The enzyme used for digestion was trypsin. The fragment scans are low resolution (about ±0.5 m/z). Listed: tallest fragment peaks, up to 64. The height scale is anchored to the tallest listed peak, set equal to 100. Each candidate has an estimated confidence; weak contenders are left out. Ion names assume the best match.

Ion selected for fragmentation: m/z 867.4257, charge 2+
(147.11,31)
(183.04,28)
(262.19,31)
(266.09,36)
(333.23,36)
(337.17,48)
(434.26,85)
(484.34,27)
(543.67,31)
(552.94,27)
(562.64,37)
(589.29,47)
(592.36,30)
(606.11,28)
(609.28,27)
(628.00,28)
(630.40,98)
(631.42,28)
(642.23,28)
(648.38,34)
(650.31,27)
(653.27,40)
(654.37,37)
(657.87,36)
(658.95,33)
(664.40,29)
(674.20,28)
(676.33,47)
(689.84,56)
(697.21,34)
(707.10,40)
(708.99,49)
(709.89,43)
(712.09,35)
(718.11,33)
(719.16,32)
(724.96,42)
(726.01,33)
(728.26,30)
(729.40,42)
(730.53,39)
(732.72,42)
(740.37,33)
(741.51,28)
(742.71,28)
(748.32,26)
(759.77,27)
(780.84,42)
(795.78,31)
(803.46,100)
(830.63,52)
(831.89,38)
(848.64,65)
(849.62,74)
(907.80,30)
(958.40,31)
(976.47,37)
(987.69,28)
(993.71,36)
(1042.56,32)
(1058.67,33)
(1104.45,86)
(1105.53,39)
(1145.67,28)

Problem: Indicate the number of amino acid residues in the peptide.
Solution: Its length is 17 residues.

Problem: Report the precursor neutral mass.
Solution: Subtract 1.00728 from the m/z and multiply the result by 2: 1732.837 Da.

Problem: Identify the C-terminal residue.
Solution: Residue: lysine (K).

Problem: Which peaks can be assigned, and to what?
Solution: 147.11 y1 +K, 262.19 y2 +D, 333.23 y3 +A, 434.26 y4 +T, 630.40 y6 +PV, 987.69 y9 +TQQ, 1058.67 y10 +A, 1145.67 y11 +S, 266.09 b3 +[Gln->pyro-Glu]-QGP, 589.29 b6 +VSH, 676.33 b7 +S, 976.47 b10 +ATQ, 1104.45 b11 +Q, 552.94 b11²⁺, 729.40 b8-H2O, 631.42 y6 isotope, 1105.53 b11 isotope

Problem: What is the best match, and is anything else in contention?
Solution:
* [Gln->pyro-Glu]-QGPVSHSATQQPVTADK, confident, 99%

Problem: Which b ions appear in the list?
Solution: b3, b6, b7, b10 and b11.

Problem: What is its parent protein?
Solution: WW domain-containing adapter protein with coiled-coil (Wac, Q924H7), residues 487 to 503.

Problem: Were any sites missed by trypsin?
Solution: No missed cleavages.